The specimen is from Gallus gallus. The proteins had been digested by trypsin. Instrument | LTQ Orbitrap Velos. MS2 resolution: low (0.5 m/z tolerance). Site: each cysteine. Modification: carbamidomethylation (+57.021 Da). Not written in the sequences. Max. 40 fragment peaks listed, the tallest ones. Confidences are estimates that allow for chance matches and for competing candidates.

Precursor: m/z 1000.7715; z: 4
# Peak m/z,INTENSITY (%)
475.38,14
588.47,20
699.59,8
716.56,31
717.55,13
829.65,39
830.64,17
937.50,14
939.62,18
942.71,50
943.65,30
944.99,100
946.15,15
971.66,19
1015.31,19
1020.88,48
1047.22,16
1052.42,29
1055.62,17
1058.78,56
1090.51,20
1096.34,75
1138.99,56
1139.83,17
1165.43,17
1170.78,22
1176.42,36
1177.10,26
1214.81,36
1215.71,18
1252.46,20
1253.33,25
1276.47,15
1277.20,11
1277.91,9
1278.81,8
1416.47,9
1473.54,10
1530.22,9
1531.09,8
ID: unknown
Neutral mass: 3999.057 Da